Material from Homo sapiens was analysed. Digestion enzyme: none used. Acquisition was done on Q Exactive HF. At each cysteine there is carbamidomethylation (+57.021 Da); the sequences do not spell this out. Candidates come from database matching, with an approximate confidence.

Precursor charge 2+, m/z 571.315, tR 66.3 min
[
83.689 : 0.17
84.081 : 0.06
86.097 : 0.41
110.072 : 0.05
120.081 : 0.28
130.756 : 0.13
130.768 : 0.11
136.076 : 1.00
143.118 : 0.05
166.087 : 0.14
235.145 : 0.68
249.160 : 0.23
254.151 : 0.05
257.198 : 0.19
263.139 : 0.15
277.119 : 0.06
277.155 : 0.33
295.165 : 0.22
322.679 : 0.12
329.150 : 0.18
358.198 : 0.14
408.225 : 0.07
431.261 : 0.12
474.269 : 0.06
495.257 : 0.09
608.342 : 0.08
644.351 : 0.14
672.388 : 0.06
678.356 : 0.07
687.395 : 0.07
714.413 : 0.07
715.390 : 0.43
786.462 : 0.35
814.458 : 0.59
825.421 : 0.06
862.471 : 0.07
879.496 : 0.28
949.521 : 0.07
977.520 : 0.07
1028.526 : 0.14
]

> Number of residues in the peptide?
The peptide is 10 residues long.

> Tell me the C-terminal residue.
F (phenylalanine).

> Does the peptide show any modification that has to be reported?
No modification to report.

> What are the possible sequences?
YVGTLISKNF [confident]

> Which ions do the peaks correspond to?
imm Y = 136.076, a_2 = 235.145, imm L/I = 86.097, y_8 = 879.496, imm F = 120.081, b_2 = 263.139, y_1 = 166.087, y_4 = 495.257, y_5 = 608.342, y_8-NH3 = 862.471, y_3 = 408.225, imm K-NH3 = 84.081